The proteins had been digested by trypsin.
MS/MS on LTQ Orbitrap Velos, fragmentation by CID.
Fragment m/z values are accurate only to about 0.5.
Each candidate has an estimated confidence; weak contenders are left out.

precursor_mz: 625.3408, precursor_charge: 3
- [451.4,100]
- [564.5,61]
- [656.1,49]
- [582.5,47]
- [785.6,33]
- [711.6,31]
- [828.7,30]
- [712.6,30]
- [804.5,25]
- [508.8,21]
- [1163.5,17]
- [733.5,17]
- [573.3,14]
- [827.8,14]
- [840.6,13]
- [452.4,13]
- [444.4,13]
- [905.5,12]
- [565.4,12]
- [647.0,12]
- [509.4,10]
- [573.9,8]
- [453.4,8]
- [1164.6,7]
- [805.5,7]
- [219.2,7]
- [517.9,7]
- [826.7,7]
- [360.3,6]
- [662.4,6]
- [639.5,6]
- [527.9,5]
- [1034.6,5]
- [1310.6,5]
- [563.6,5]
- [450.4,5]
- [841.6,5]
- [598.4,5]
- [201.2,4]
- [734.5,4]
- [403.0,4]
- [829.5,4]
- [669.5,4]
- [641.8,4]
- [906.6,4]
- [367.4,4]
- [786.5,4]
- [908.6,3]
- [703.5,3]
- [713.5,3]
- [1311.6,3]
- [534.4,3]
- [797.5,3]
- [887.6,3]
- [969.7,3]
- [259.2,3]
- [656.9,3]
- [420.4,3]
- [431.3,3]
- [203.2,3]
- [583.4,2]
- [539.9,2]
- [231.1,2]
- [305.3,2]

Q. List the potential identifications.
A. [iTRAQ8plex]-DNAGAATEEFIK[iTRAQ8plex] (99%)

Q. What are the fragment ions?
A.
* 403.0 = b6++
* 420.4 = b1+
* 444.4 = b7-H2O++
* 451.4 = y1+
* 452.4 = y1+ iso1
* 508.8 = b8-H2O++
* 517.9 = b8++
* 534.4 = b2+
* 564.5 = y2+
* 565.4 = y2+ iso1
* 573.3 = b9-H2O++
* 582.5 = b9++
* 647.0 = b10-H2O++
* 656.1 = b10++
* 662.4 = b4+
* 703.5 = b11-H2O++
* 711.6 = y3+
* 733.5 = b5+
* 734.5 = b5+ iso1
* 804.5 = b6+
* 805.5 = b6+ iso1
* 840.6 = y4+
* 841.6 = y4+ iso1
* 887.6 = b7-H2O+
* 905.5 = b7+
* 906.6 = b7+ iso1
* 969.7 = y5+
* 1034.6 = b8+
* 1163.5 = b9+
* 1164.6 = b9+ iso1
* 1310.6 = b10+
* 1311.6 = b10+ iso1

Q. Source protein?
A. Fructose-bisphosphate aldolase C (Aldoc, P09117, Rattus norvegicus), residues 319 to 330.

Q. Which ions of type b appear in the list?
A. b1, b2, b4, b5, b6, b7, b8, b9 and b10.

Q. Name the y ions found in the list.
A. y1, y2, y3, y4 and y5.

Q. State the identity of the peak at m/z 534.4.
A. Ion b2+ is the peak at m/z 534.4: the first 2 residues (DN), charge 1+.